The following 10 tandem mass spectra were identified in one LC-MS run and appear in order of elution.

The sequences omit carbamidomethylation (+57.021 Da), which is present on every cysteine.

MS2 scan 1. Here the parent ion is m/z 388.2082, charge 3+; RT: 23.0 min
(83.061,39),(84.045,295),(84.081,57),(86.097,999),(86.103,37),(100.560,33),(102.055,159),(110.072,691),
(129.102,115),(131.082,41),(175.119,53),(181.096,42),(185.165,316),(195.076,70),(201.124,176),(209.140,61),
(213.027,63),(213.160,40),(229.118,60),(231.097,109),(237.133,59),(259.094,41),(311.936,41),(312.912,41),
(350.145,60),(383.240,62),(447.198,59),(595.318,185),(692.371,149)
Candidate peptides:
1. LVEEPPDHVK (confidence 90%)
Molecular formula: C52H83N13O17
Backbone bonds with an ion: 4 of 9
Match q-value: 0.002
Order not fixed by the main ion series: L1-V2, P6-D7, H8-K10
Fragment assignments: E-H2O immonium 84.045 | K-NH3 immonium 84.081 | L/I immonium 86.097 | E immonium 102.055 | H immonium 110.072 | y1-H2O+ 129.102 | a2+ 185.165 | int VE-CO 201.124 | int HV-CO 209.140 | b2+ 213.160 | int VE 229.118 | int EE-CO 231.097 | int HV 237.133 | int EE 259.094 | int PDH 350.145 | y3+ 383.240 | int PPDH 447.198 | y5+ 595.318 | y6+ 692.371

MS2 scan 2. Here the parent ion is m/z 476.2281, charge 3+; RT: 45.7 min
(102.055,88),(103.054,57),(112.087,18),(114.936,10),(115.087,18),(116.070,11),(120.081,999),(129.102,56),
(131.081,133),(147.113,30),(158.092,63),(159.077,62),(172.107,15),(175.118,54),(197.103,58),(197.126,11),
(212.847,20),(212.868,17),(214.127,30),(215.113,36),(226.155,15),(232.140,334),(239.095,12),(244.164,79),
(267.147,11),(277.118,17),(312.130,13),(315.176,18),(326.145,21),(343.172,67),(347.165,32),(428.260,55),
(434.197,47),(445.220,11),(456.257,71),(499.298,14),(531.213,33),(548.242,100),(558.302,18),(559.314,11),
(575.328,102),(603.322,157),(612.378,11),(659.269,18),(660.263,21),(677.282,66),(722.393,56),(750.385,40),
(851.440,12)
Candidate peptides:
1. GREIFFENSDGR (confidence 99%)
Molecular formula: C61H91N19O21
Backbone bonds with an ion: 10 of 11
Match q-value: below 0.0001
Order not fixed by the main ion series: G1-R2
Fragment assignments: E immonium 102.055 | R-NH3 immonium 112.087 | F immonium 120.081 | y1-NH3+ 158.092 | y1+ 175.118 | b2-NH3+ 197.103 | b2+ 214.127 | y2-NH3+ 215.113 | y2+ 232.140 | int FE 277.118 | a3+ 315.176 | b3-NH3+ 326.145 | b3+ 343.172 | y3+ 347.165 | a4+ 428.260 | y4+ 434.197 | b4+ 456.257 | y5-NH3+ 531.213 | y5+ 548.242 | a5+ 575.328 | b5+ 603.322 | y6-H2O+ 659.269 | y6-NH3+ 660.263 | y6+ 677.282 | a6+ 722.393 | b6+ 750.385

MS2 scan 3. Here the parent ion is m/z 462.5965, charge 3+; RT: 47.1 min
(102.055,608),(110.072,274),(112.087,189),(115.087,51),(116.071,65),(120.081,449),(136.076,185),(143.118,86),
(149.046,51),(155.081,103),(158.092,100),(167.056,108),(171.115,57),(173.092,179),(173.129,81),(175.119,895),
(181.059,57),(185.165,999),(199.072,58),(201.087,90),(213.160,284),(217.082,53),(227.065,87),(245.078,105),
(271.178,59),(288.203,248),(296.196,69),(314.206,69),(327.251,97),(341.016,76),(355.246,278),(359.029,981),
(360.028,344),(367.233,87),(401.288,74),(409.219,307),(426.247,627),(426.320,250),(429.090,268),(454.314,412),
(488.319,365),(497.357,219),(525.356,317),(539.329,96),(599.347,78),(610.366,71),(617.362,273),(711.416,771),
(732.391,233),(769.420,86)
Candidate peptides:
1. RVVVAEDESLIR (confidence 99%)
Molecular formula: C59H104N18O20
Backbone bonds with an ion: 9 of 11
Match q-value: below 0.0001
Order not fixed by the main ion series: R1-V3
Fragment assignments: E immonium 102.055 | R-NH3 immonium 112.087 | b2-NH3++ 120.081 | y1-NH3+ 158.092 | y1+ 175.119 | y2-NH3+ 271.178 | y2+ 288.203 | a3+ 327.251 | b3+ 355.246 | y3+ 401.288 | a4+ 426.320 | b4+ 454.314 | y4+ 488.319 | a5+ 497.357 | b5+ 525.356 | y5-H2O+ 599.347 | y5+ 617.362 | y6+ 732.391 | b7+ 769.420
Probable second peptide in the scan: LVTAIPGPR/2 at m/z 462.29, with b2+ 213.160 | b3+ 314.206 | y4+ 426.247 | y5+ 539.329 | y6+ 610.366 | y7+ 711.416

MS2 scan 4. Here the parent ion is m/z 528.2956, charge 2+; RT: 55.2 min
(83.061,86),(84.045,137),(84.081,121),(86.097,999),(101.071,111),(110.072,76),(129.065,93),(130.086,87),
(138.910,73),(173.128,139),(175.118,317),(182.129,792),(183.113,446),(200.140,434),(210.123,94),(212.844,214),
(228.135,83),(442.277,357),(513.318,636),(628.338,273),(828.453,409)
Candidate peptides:
1. QVSLDAPLGR (confidence 99%)
Molecular formula: C45H78N14O15
Backbone bonds with an ion: 5 of 9
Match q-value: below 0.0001
Order not fixed by the main ion series: Q1-V2, S3-L4, P7-G9
Fragment assignments: Q-NH3 immonium 84.045 | L/I immonium 86.097 | a1+ 101.071 | y1+ 175.118 | a2+ 200.140 | b2-H2O+ 210.123 | b2+ 228.135 | y4+ 442.277 | y5+ 513.318 | y6+ 628.338 | y8+ 828.453

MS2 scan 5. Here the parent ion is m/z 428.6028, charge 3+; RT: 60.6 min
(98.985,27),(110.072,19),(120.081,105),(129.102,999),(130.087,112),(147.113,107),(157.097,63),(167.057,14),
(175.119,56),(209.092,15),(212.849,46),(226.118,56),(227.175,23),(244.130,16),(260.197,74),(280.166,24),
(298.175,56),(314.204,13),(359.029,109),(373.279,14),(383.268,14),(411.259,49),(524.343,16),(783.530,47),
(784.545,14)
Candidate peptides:
1. GVTDKPSLIILK (confidence 90%)
Molecular formula: C59H106N14O17
Backbone bonds with an ion: 5 of 11
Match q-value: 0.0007
Order not fixed by the main ion series: G1-V2, T3-K5, P6-I9
Fragment assignments: a2+ 129.102 | y1-NH3+ 130.087 | y1+ 147.113 | b2+ 157.097 | int LI 227.175 | int DK 244.130 | y2+ 260.197 | int PSL-H2O 280.166 | int PSL 298.175 | y3+ 373.279 | y7-H2O++ 383.268 | int PSLI 411.259 | int PSLII 524.343 | y7+ 783.530

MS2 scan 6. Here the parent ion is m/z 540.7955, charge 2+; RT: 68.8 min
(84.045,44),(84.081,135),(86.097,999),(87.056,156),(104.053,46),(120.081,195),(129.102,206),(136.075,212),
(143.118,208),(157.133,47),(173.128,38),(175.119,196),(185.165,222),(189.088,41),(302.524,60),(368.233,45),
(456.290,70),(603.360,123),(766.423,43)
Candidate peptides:
1. LSNYFAPLR (confidence 99%)
Molecular formula: C51H77N13O13
Backbone bonds with an ion: 4 of 8
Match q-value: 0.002
Order not fixed by the main ion series: L1-N3, A6-L8
Fragment assignments: L/I immonium 86.097 | N immonium 87.056 | F immonium 120.081 | Y immonium 136.075 | a2+ 173.128 | y1+ 175.119 | y3-NH3+ 368.233 | y4+ 456.290 | y5+ 603.360 | y6+ 766.423

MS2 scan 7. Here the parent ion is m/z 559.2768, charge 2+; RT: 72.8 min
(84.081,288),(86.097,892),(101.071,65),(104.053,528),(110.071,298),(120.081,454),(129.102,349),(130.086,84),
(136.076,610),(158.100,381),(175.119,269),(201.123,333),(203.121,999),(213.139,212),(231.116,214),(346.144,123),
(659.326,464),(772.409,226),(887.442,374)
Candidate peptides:
1. MVDIGGPWSR (confidence 90%)
Molecular formula: C49H76N14O14S
Backbone bonds with an ion: 4 of 9
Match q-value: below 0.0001
Order not fixed by the main ion series: M1-V2, G5-S9
Fragment assignments: L/I immonium 86.097 | M immonium 104.053 | y1+ 175.119 | a2+ 203.121 | b2+ 231.116 | b3+ 346.144 | y6+ 659.326 | y7+ 772.409 | y8+ 887.442

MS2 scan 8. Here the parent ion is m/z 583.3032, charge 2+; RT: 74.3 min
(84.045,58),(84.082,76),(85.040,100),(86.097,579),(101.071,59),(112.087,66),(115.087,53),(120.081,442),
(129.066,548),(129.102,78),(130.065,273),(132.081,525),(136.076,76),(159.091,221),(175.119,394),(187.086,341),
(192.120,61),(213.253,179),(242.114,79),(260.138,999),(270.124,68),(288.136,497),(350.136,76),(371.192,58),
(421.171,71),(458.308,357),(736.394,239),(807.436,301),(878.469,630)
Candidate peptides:
1. TWAAYDAIVR (confidence 99%)
Molecular formula: C54H80N14O15
Backbone bonds with an ion: 5 of 9
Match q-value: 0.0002
Order not fixed by the main ion series: T1-W2, Y5-D6, A7-V9
Fragment assignments: L/I immonium 86.097 | R-NH3 immonium 112.087 | Y immonium 136.076 | W immonium 159.091 | y1+ 175.119 | a2+ 260.138 | b2-H2O+ 270.124 | b2+ 288.136 | int AYD 350.136 | int AAYD 421.171 | y4+ 458.308 | y6+ 736.394 | y7+ 807.436 | y8+ 878.469

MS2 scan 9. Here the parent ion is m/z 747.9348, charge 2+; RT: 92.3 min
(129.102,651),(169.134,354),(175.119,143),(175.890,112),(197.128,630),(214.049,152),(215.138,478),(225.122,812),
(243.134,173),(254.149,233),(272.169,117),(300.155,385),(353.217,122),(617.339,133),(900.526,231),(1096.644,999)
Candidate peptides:
1. ELGVPVVALSQLNR (confidence 90%)
Molecular formula: C66H115N19O20
Backbone bonds with an ion: 6 of 13
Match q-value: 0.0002
Order not fixed by the main ion series: E1-L2, P5-V6, V7-L9, S10-N13
Fragment assignments: int VP-CO 169.134 | y1+ 175.119 | int VP 197.128 | a2+ 215.138 | b2-H2O+ 225.122 | b2+ 243.134 | int GVP 254.149 | b3+ 300.155 | int GVPV 353.217 | y5+ 617.339 | y8+ 900.526 | y10+ 1096.644

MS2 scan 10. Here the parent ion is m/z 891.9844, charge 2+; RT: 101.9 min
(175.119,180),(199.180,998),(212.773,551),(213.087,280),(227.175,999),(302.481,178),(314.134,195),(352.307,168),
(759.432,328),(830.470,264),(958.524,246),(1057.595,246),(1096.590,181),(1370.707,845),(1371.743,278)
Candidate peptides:
1. LLADPDTVQALQELTR (confidence 90%)
Molecular formula: C77H131N21O27
Backbone bonds with an ion: 7 of 15
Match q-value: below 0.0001
Order not fixed by the main ion series: A3-D4, P5-T7, L11-T15
Fragment assignments: y1+ 175.119 | a2+ 199.180 | int DP 213.087 | b2+ 227.175 | int PDT 314.134 | y6+ 759.432 | y7+ 830.470 | y8+ 958.524 | y9+ 1057.595 | y12+ 1370.707

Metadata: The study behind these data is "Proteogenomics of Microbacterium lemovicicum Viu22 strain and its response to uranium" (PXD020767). Sample: Microbacterium sp. LEw-1055. The sample: strain: Viu22. Enzymatic digestion was performed using trypsin. MS instrument: Q Exactive HF.